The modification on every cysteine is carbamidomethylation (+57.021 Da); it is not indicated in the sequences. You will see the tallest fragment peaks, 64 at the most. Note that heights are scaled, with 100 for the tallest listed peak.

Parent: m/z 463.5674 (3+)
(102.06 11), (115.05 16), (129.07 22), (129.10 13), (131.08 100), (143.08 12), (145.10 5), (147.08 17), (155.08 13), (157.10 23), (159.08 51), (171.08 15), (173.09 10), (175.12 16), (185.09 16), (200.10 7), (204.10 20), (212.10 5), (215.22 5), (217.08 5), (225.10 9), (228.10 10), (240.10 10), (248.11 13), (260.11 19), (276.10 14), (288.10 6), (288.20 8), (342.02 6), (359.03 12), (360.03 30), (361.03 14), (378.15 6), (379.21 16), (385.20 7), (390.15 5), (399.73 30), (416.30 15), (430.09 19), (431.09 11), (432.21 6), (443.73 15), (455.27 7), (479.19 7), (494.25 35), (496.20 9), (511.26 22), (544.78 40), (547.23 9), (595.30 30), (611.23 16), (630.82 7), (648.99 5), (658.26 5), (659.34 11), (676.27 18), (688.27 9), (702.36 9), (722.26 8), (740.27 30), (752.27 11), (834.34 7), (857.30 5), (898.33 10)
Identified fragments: {"y1 +R": 175.12, "y8^2+": 379.21, "y9^2+ +E": 443.73, "y10^2+ +T": 494.25, "y11^2+ +T": 544.78, "y12^2+ +T": 595.30, "y13^2+ +A": 630.82, "y14^2+ +G": 659.34, "b2 +AG": 129.07, "b3 +A": 200.10, "imm E": 102.06}
Candidate peptides:
- AGATTTEGGAGRPSR - 0.99
Modifications: none; Molecular formula: C54H93N21O22; Theoretical neutral mass: 1387.6804 Da; Error: -0.0 ppm; Share of listed intensity explained: 22%; Bond coverage: 8 of 14; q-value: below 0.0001; From protein: N-acetyltransferase domain-containing protein (Esi_0444_0002, D7G199); Residues the ladder does not order: G8-S14

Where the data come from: Sample: Ectocarpus siliculosus. Sample conditions: strain: Ec32; material: histones from isolated nuclei; extract: acid-extracted histones, SDS-PAGE gel band, protease digest. Peptides were generated by digestion with trypsin. Note that the data were acquired on Q Exactive HF-X with HCD fragmentation.